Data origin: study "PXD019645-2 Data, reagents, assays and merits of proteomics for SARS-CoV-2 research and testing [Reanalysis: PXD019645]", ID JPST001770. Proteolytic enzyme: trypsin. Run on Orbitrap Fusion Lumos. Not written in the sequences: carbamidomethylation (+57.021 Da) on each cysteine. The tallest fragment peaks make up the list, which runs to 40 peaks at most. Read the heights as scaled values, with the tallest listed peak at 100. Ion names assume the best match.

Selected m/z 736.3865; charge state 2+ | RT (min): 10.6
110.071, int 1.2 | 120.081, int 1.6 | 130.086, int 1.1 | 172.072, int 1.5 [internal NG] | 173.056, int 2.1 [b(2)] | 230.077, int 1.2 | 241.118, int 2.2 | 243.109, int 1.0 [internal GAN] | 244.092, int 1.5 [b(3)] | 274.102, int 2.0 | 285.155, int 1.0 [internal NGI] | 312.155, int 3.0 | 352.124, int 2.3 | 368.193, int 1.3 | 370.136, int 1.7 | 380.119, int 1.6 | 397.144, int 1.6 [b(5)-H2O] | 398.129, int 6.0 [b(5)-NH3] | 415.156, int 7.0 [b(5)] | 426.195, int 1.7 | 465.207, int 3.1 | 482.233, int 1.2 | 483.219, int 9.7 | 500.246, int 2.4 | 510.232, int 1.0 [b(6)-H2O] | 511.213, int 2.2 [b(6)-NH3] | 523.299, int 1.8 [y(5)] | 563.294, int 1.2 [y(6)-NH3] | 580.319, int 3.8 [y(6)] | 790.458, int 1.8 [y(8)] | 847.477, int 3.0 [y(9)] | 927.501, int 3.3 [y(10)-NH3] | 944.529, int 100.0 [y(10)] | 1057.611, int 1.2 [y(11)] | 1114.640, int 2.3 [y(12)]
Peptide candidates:
  DGANGIPGPIGPPGPR [very high, 99%]
Modified residues: none
Theoretical neutral mass: 1470.7579 Da
Precursor mass error: +0.4 ppm
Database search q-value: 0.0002
Observed mass: 1470.758 Da